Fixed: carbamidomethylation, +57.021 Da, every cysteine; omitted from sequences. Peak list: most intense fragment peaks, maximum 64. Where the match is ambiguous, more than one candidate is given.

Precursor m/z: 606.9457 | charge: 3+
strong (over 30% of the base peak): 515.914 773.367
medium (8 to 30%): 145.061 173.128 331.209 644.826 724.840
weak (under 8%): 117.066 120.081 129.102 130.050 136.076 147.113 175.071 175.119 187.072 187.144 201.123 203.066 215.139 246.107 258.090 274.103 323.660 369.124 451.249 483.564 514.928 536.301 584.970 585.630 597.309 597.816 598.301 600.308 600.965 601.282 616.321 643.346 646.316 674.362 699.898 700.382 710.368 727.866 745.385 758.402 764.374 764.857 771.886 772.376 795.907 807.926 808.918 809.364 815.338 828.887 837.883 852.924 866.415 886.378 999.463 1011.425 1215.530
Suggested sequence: SGEPCGCGLREAVDGVR, 0.99
Chemical formula: C71H119N25O27S2; Calculated mass: 1817.8149 Da; Error: +0.2 ppm; Measured neutral mass: 1817.815 Da
What each peak is: {"a2": 117.066, "b2": 145.061, "y1": 175.119, "internal GE": 187.072, "a3": 246.107, "internal PC": 258.090, "b3": 274.103, "y3": 331.209, "y8++": 451.249, "y14+++": 515.914, "y10++": 536.301, "y12++": 644.826, "y13++": 724.840, "y7": 745.385, "y14-NH3++": 764.857, "y14++": 773.367, "y15-H2O++": 828.887, "y15++": 837.883}

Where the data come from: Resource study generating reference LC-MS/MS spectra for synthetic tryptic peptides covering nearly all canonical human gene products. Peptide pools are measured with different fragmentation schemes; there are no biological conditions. Sample details: run type: standard. These are HCD spectra. The peptides are synthetic standards.